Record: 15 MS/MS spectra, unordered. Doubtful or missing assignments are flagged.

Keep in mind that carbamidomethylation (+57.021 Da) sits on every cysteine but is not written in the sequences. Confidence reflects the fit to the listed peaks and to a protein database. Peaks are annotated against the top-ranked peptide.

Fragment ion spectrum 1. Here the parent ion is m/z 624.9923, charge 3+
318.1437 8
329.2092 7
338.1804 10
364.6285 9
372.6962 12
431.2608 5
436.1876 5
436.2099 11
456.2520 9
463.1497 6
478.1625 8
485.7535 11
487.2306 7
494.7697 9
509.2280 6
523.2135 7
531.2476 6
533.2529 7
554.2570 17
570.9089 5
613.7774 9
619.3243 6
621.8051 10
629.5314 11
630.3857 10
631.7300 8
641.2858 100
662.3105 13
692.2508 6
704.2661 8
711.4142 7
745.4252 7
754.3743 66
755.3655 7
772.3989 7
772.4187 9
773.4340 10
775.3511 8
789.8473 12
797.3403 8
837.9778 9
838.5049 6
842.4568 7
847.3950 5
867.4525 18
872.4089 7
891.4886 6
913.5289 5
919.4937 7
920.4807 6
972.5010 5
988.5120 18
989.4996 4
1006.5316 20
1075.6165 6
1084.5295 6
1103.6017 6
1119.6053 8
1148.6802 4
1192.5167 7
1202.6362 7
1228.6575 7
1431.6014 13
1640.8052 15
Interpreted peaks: 338.1804 is y2, 554.2570 is y4, 641.2858 is y5, 754.3743 is y6, 867.4525 is y7, 772.4187 is b8, 919.4937 is b9, 1006.5316 is b10, 1119.6053 is b11, 436.1876 is y3-NH3, 1084.5295 is y9-NH3, 988.5120 is b10-H2O, 989.4996 is b10-NH3, 891.4886 is a9, 619.3243 is p-NH3^3
Best match: KLGEGVSTFSILSTDYR, fairly high
Formula: C83H133N21O28

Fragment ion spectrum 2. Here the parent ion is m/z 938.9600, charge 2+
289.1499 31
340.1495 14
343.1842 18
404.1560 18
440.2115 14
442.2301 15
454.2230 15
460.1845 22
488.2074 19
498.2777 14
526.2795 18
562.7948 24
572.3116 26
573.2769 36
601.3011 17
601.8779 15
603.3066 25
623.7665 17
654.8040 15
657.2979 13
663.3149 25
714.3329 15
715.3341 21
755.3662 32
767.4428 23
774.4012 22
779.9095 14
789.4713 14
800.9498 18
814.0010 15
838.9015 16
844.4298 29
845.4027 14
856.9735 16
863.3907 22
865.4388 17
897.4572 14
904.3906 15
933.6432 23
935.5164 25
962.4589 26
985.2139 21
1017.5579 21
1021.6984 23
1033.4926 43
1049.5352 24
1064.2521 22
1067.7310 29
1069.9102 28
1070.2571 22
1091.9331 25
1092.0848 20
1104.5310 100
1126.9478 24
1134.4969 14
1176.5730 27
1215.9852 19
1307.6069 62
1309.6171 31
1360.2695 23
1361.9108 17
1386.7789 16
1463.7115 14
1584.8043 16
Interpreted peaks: 603.3066 is y5, 863.3907 is y7, 962.4589 is y8, 1033.4926 is y9, 1104.5310 is y10, 838.9015 is y16^2, 844.4298 is b9, 454.2230 is b5-H2O, 755.3662 is b8-H2O, 897.4572 is b10-H2O
Best match: TVVDGVMAAAVEMVEEAR, fairly high
Formula: C78H133N21O28S2

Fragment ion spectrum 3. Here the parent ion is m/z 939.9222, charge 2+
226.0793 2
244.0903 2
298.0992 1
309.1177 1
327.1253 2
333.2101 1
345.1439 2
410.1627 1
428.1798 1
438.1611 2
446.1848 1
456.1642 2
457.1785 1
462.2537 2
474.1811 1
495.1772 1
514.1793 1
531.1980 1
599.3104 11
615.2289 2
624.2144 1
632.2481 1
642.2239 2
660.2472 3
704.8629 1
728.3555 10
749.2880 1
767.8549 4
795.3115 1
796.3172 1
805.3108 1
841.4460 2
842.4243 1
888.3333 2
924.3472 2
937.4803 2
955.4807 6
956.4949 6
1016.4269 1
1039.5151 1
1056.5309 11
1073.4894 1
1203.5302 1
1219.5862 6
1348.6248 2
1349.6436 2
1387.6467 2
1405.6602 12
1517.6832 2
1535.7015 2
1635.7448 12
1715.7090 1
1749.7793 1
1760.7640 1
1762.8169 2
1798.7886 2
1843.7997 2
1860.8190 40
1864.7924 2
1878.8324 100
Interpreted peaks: 333.2101 is y3, 462.2537 is y4, 599.3104 is y5, 728.3555 is y6, 841.4460 is y7, 955.4807 is y8, 1056.5309 is y9, 1219.5862 is y10, 1348.6248 is y11, 1405.6602 is y12, 767.8549 is y13^2, 1635.7448 is y14, 1749.7793 is y15, 244.0903 is b2, 345.1439 is b3, 474.1811 is b4, 531.1980 is b5, 660.2472 is b6, 924.3472 is b8, 937.4803 is y8-H2O, 1039.5151 is y9-NH3, 1387.6467 is y12-H2O, 1517.6832 is y13-NH3, 226.0793 is b2-H2O, 327.1253 is b3-H2O, 456.1642 is b4-H2O, 514.1793 is b5-NH3, 642.2239 is b6-H2O, 805.3108 is b7-H2O, 1715.7090 is b15-NH3, 446.1848 is a4, 632.2481 is a6, 1878.8324 is p
Best match: ENTEGEYTNLEHESVK, high
Formula: C78H119N21O33

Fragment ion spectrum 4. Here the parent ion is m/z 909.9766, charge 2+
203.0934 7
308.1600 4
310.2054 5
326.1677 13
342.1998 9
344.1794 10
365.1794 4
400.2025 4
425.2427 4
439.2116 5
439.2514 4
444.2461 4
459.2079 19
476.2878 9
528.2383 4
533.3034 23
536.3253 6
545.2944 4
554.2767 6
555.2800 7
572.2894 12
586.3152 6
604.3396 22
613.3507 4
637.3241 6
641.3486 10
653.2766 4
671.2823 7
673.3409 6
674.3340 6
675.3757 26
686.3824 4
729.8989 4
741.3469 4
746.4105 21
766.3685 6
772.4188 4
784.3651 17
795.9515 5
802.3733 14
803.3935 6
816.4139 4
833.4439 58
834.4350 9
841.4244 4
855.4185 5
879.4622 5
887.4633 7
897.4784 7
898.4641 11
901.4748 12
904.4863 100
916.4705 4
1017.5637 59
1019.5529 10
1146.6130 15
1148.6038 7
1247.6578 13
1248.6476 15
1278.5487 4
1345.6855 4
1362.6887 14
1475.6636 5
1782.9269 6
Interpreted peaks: 476.2878 is y4, 533.3034 is y5, 604.3396 is y6, 675.3757 is y7, 746.4105 is y8, 833.4439 is y9, 904.4863 is y10, 1017.5637 is y11, 1146.6130 is y12, 1247.6578 is y13, 1362.6887 is y14, 344.1794 is b3, 572.2894 is b5, 673.3409 is b6, 802.3733 is b7, 816.4139 is y9-NH3, 887.4633 is y10-NH3, 1345.6855 is y14-NH3, 326.1677 is b3-H2O, 439.2514 is b4-H2O, 554.2767 is b5-H2O, 784.3651 is b7-H2O, 901.4748 is p-NH3^2, 342.1998 is int(LLD), 459.2079 is int(LDTE)
Best match: ETLLDTELASAAAGTSLR, high
Formula: C76H131N21O30

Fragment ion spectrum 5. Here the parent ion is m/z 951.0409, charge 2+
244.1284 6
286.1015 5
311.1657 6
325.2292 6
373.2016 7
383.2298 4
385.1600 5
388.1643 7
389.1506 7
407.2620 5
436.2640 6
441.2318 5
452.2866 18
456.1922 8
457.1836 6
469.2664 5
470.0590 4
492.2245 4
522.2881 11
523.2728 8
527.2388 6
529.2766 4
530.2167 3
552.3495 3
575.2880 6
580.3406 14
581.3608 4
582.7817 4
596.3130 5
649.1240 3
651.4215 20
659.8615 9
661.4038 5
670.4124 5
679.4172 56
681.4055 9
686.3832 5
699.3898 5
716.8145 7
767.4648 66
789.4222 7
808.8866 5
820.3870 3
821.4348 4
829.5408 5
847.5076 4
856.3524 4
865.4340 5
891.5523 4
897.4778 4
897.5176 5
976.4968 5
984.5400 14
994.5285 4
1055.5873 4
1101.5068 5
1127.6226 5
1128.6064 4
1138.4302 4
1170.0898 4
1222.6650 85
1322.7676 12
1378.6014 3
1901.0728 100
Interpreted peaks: 670.4124 is y6, 767.4648 is y7, 1222.6650 is y12, 789.4222 is y16^2, 452.2866 is b4, 580.3406 is b6, 679.4172 is b7, 847.5076 is b9, 661.4038 is b7-H2O, 552.3495 is a6, 651.4215 is a7, 1901.0728 is p, 407.2620 is int(PPVL), 522.2881 is int(PPVLD)
Best match: PLLQGAVPAASEPPVLDVK, medium

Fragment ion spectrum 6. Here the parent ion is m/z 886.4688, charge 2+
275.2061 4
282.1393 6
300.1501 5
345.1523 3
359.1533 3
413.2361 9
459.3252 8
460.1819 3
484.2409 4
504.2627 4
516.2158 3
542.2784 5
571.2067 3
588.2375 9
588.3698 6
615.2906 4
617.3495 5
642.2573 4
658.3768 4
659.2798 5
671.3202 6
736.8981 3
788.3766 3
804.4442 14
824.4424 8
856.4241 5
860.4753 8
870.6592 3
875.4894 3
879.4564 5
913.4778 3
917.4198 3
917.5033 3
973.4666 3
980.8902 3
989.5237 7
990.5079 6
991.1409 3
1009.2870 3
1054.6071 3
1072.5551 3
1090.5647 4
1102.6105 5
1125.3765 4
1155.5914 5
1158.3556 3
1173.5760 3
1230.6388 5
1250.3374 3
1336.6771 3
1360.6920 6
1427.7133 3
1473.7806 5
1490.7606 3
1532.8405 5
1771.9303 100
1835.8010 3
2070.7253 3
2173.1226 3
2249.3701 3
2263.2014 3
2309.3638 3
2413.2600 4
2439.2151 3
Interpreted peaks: 504.2627 is y4, 617.3495 is y5, 860.4753 is y7, 1230.6388 is y10, 736.8981 is y12^2, 300.1501 is b3, 413.2361 is b4, 542.2784 is b5, 671.3202 is b6, 1155.5914 is b10, 282.1393 is b3-H2O, 1771.9303 is p
Best match: [+42.0106]-ASVLEELQKDLEEVK, high
Formula: C77H130N18O29

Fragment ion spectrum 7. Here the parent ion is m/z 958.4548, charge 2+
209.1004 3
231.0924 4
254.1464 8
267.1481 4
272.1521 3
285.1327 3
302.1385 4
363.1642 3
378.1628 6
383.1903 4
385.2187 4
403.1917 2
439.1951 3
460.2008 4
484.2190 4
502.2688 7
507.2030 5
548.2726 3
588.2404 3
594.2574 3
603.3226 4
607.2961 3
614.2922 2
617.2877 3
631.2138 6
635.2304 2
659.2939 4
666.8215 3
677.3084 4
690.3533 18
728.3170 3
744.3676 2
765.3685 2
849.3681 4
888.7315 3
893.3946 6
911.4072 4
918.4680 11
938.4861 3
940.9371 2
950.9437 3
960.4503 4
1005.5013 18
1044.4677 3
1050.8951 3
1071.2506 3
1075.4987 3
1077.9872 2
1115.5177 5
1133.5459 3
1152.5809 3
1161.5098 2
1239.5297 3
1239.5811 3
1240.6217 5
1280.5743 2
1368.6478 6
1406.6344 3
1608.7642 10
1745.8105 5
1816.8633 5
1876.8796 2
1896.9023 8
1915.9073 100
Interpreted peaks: 502.2688 is y4, 603.3226 is y5, 690.3533 is y6, 918.4680 is y8, 1005.5013 is y9, 1152.5809 is y10, 1239.5811 is y11, 1368.6478 is y12, 1745.8105 is y15, 1816.8633 is y16, 548.2726 is b5, 677.3084 is b6, 911.4072 is b8, 254.1464 is b3-H2O, 383.1903 is b4-H2O, 659.2939 is b6-H2O, 893.3946 is b8-H2O, 1915.9073 is p, 378.1628 is int(TEF)
Best match: VATEFESFSLDSTFHAK, high
Formula: C87H126N20O29

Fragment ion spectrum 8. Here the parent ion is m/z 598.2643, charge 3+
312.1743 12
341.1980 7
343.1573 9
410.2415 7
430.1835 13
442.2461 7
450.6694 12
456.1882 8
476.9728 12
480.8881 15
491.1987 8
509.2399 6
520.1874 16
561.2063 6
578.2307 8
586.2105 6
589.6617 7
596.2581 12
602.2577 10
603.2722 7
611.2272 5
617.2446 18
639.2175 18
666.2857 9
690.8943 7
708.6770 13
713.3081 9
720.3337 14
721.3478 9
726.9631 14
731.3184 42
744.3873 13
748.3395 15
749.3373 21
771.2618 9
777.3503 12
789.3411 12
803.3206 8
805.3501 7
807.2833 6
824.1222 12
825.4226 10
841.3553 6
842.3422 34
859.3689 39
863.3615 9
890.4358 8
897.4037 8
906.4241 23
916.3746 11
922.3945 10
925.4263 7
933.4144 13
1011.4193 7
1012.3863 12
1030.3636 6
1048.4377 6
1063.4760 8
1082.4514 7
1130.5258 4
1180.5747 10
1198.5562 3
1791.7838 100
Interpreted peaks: 341.1980 is y3, 442.2461 is y4, 731.3184 is y6, 859.3689 is y7, 430.1835 is y7^2, 720.3337 is y12^2, 777.3503 is y14^2, 491.1987 is b5, 578.2307 is b6, 748.3395 is b8, 596.2581 is b11^2, 713.3081 is y6-H2O, 841.3553 is y7-H2O, 842.3422 is y7-NH3, 561.2063 is b6-NH3, 617.2446 is b7-H2O
Best match: [-17.0265]-QQGGHSGLWQECTHGK, high
Formula: C75H109N25O25S

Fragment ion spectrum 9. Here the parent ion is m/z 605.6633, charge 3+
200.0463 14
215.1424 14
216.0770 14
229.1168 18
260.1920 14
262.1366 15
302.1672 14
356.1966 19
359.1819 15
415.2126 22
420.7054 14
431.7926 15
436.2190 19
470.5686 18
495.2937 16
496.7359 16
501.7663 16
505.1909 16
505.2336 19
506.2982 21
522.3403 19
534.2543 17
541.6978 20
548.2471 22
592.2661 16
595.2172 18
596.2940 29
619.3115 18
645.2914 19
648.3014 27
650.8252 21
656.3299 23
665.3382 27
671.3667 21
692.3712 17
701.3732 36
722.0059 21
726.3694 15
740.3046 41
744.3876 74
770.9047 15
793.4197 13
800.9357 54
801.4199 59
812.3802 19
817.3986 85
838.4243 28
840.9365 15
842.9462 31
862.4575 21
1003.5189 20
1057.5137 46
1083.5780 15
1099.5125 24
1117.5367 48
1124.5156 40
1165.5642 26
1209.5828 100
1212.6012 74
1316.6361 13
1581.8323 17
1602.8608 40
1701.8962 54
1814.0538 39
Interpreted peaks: 817.3986 is y8, 501.7663 is y10^2, 1117.5367 is y11, 665.3382 is y13^2, 744.3876 is y15^2, 800.9357 is y16^2, 1701.8962 is y17, 215.1424 is b2, 1099.5125 is y11-H2O, 842.9462 is y17-NH3^2
Best match: LTLSALVDGKSFNAGGHK, fairly high
Formula: C80H131N23O25

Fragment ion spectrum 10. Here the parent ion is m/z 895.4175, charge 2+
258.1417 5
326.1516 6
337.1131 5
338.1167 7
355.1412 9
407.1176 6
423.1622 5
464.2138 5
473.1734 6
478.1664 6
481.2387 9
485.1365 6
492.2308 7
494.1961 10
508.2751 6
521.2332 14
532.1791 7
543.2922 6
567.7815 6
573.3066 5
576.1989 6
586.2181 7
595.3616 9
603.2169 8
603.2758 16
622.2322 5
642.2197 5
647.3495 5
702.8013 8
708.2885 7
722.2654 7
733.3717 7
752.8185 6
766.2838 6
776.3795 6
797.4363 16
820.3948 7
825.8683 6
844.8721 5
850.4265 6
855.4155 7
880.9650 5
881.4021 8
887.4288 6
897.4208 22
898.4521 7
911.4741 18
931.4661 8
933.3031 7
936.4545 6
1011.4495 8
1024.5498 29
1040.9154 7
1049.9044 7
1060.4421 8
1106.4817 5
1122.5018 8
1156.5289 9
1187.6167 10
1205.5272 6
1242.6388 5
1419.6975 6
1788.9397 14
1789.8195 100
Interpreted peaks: 595.3616 is y5, 797.4363 is y7, 911.4741 is y8, 1024.5498 is y9, 1187.6167 is y10, 532.1791 is b4, 603.2169 is b5, 766.2838 is b6, 1789.8195 is p
Best match: ENQCAYINDSIGLHR, fairly high
Formula: C74H116N24O26S

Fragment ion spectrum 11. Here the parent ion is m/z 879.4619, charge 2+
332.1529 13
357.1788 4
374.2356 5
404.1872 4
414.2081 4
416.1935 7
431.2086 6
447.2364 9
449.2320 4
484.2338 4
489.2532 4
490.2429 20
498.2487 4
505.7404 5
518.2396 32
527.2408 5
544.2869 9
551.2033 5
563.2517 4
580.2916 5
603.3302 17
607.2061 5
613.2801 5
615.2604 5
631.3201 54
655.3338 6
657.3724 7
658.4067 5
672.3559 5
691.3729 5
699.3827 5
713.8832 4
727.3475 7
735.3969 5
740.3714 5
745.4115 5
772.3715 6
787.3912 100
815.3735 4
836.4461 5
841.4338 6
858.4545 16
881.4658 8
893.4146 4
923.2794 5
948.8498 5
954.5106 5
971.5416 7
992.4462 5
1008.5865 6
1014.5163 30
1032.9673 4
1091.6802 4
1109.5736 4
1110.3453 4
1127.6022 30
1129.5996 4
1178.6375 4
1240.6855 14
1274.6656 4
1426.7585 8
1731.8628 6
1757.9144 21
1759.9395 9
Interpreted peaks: 787.3912 is y7, 1014.5163 is y9, 1127.6022 is y10, 1240.6855 is y11, 1426.7585 is y12, 713.8832 is y12^2, 518.2396 is b4, 631.3201 is b5, 858.4545 is b7, 971.5416 is b8, 1109.5736 is y10-H2O, 841.4338 is b7-NH3, 954.5106 is b8-NH3, 490.2429 is a4, 603.3302 is a5, 1757.9144 is p, 431.2086 is int(PFW), 447.2364 is int(FWI), 544.2869 is int(PFWI), 613.2801 is int(PSEDIA), 657.3724 is int(PFWIL)
Best match: SPFWILNIPSEDIAR, fairly high
Formula: C82H124N20O23

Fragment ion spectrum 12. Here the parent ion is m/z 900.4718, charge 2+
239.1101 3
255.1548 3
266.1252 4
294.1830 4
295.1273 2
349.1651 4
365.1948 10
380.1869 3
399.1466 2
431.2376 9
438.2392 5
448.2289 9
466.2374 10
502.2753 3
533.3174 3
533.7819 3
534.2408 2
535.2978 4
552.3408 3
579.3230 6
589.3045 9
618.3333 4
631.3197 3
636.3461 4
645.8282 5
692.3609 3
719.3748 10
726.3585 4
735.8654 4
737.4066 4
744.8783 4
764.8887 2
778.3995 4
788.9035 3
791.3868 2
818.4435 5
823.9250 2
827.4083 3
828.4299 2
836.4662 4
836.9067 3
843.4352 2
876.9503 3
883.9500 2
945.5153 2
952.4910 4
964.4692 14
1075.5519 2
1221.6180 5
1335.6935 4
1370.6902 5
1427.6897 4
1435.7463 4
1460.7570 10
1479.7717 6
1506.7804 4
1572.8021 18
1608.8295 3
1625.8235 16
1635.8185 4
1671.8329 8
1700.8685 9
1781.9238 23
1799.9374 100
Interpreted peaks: 294.1830 is y2, 431.2376 is y3, 502.2753 is y4, 589.3045 is y5, 726.3585 is y6, 827.4083 is y7, 964.4692 is y8, 1221.6180 is y11, 1435.7463 is y13, 1572.8021 is y14, 1700.8685 is y16, 365.1948 is b4, 466.2374 is b5, 579.3230 is b6, 636.3461 is b7, 737.4066 is b8, 836.4662 is b9, 1506.7804 is b15, 778.3995 is y14-NH3^2, 1625.8235 is y15-H2O, 448.2289 is b5-H2O, 618.3333 is b7-H2O, 719.3748 is b8-H2O, 818.4435 is b9-H2O, 744.8783 is b15-H2O^2, 1635.8185 is b16-H2O, 1799.9374 is p, 266.1252 is int(GAH)
Best match: VGAHTLGTVHTHSAHFK, high
Formula: C80H122N26O22

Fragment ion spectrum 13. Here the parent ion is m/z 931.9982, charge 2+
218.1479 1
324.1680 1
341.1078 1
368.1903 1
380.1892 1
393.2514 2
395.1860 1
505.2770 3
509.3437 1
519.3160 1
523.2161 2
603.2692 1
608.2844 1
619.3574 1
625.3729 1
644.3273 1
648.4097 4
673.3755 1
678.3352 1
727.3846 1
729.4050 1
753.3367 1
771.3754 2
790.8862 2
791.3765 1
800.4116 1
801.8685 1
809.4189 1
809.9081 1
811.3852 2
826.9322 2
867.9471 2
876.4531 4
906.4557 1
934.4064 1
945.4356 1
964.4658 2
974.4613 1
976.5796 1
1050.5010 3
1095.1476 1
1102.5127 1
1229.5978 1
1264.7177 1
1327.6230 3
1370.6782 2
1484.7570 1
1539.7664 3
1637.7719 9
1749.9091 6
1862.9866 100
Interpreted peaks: 393.2514 is y3, 648.4097 is y6, 976.5796 is y10, 1264.7177 is y12, 1539.7664 is y14, 826.9322 is y15^2, 1749.9091 is y16, 727.3846 is b6, 1102.5127 is b10, 809.4189 is b15^2, 800.4116 is b15-H2O^2, 1862.9866 is p
Best match: LPICDKCGTGIVGVFVK, fairly high
Formula: C83H139N21O23S2

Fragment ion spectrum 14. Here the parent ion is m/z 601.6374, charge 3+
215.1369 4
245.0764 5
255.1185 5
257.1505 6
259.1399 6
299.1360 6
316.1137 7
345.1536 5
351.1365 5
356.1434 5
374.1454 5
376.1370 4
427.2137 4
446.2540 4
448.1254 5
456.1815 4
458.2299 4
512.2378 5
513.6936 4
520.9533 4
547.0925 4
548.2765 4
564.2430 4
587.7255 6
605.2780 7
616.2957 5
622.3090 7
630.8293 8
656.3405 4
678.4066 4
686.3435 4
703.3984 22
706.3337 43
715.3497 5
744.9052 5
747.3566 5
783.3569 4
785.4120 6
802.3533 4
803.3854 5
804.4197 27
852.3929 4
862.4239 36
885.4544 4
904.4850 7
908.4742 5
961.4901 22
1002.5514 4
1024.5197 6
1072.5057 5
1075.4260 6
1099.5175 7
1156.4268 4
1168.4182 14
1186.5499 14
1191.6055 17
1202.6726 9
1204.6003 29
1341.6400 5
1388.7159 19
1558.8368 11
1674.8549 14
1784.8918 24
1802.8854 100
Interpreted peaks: 446.2540 is y4, 703.3984 is y6, 1002.5514 is y9, 630.8293 is y11^2, 1388.7159 is y12, 1558.8368 is y14, 245.0764 is b2, 316.1137 is b3, 622.3090 is y11-NH3^2, 686.3435 is y12-NH3^2, 783.3569 is b7-H2O
Best match: EDAVKEEEAVKEEAVK, fairly high
Formula: C76H127N19O31

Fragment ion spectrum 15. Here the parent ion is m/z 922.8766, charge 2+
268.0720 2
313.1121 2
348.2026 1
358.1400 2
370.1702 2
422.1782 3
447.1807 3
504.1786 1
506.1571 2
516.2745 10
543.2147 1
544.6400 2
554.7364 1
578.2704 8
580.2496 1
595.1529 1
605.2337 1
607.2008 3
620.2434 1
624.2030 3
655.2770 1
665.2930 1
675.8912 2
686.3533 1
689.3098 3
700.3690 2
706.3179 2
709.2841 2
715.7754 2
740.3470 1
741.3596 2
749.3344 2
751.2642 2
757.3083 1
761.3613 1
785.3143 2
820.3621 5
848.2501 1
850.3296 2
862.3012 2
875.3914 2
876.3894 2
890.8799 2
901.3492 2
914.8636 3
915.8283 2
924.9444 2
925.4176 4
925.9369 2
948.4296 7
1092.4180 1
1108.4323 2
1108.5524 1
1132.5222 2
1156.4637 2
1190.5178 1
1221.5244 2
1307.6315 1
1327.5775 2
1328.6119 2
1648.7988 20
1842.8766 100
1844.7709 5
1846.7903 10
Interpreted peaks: 422.1782 is y3, 578.2704 is y5, 706.3179 is y6, 820.3621 is y7, 948.4296 is y8, 1108.4323 is y9, 554.7364 is y9^2, 1221.5244 is y10, 624.2030 is b5, 689.3098 is y6-NH3
Best match: M[+15.9949]CSQTLCQNQGVCSR, fairly high
Formula: C68H117N25O27S4

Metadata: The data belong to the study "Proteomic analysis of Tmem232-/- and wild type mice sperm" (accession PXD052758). Organism: Mus musculus. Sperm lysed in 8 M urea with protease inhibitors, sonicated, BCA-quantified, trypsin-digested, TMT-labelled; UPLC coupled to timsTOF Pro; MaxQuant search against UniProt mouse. Cleavage enzyme: trypsin. The instrument in this experiment was timsTOF Pro. Note that fragments of known charge are reported as if singly charged.